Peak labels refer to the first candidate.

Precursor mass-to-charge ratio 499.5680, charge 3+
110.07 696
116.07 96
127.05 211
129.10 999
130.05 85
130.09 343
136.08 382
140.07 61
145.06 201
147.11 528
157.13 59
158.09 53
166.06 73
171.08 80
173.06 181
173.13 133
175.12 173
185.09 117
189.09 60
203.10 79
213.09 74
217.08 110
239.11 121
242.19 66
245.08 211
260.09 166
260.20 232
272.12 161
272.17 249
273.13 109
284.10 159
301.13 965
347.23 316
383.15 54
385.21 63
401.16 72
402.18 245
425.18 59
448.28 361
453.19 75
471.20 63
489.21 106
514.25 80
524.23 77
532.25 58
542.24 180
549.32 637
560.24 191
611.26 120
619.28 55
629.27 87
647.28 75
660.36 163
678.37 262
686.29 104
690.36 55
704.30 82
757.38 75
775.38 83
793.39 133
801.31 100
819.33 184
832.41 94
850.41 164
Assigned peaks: 147.11 is y1 +K, 260.20 is y2 +L, 347.23 is y3 +S, 448.28 is y4 +T, 549.32 is y5 +T, 678.37 is y6 +E, 793.39 is y7 +D, 850.41 is y8 +G, 301.13 is b2 +YH, 402.18 is b3 +T, 489.21 is b4 +S, 560.24 is b5 +A, 647.28 is b6 +S, 704.30 is b7 +G, 819.33 is b8 +D, 129.10 is y1-H2O, 130.09 is y1-NH3, 242.19 is y2-H2O, 660.36 is y6-H2O, 775.38 is y7-H2O, 832.41 is y8-H2O, 471.20 is b4-H2O, 542.24 is b5-H2O, 629.27 is b6-H2O, 686.29 is b7-H2O, 801.31 is b8-H2O, 401.16 is b8-H2O^2, 273.13 is a2, 532.25 is a5, 619.28 is a6, 127.05 is internal-SG-H2O, 145.06 is internal-SG, 171.08 is internal-TS-H2O, 173.06 is internal-GD, 185.09 is internal-TT-H2O, 189.09 is internal-TS, 203.10 is internal-TT, 217.08 is internal-DE-CO, 239.11 is internal-HT, 245.08 is internal-DE, 260.09 is internal-SGD, 110.07 is imm(H), 136.08 is imm(Y)
Shortlist: {"YHTSASGDETTSLK": "99%"}
Modified residues: none
Elemental formula: C62H97N17O26
Theoretical neutral mass: 1495.6791 Da
Mass error: +2.1 ppm
Matched intensity: 83%
Bond coverage: 12 of 13
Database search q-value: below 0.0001
Protein match: Heat shock protein 83 (LOC103508055, A0A1S3CZA5)
Location: 455-468

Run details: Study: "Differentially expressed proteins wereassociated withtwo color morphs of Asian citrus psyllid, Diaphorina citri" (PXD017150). Derived from Diaphorina citri. The study compares protein profiles of blue and non-blue (gray and yellow) color morphs of the Asian citrus psyllid, which differ in flight capacity and in how efficiently they transmit the Huanglongbing-associated bacterium. It also asks how infection with that bacterium changes the abundance of immunity-related proteins in each morph. Digestion: trypsin. Acquisition instrument: Q Exactive.